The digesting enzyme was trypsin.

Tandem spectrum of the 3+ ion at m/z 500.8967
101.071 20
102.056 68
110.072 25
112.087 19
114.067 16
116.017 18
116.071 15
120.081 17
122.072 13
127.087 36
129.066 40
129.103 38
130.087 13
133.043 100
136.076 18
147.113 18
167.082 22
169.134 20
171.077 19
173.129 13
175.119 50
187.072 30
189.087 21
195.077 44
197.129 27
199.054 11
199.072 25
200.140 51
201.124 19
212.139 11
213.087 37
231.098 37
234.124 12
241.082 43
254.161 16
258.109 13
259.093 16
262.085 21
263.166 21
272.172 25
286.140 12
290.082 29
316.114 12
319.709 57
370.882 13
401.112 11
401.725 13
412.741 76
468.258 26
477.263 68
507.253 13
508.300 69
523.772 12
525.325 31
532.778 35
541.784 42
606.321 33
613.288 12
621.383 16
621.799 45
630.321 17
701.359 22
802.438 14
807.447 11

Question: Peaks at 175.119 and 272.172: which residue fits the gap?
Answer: Taking the difference yields 97.053, in agreement with proline (P), residue mass 97.053.

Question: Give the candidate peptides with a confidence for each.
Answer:
#1 EEC[Carbamidomethyl]EEGEIPRPR (99%)

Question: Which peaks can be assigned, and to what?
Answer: immonium C(cam) 133.043 | y7^2 412.741 | y4-NH3 508.300 | y8^2 477.263 | a1 102.056 | y5^2 319.709 | y1 175.119 | y10^2 621.799 | b2-H2O 241.082 | y9^2 541.784 | a2 231.098 | y9-H2O^2 532.778 | y4 525.325 | int(EG) 187.072 | int(EC[Carbamidomethyl]) 290.082 | y8-H2O^2 468.258 | y2 272.172 | y4^2 263.166 | int(EC[Carbamidomethyl]-CO) 262.085 | immonium R-NH3 112.087 | y2-H2O 254.161 | b2 259.093 | y5-NH3 621.383 | int(EEG) 316.114 | y10-NH3^2 613.288 | y7-NH3 807.447 | b3-H2O 401.112

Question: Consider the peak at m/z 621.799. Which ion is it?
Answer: Peak at m/z 621.799, assigned y10^2: the last 10 residues (CEEGEIPRPR), charge 2+.

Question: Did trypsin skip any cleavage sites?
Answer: No site was missed.

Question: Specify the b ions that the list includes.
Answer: b2.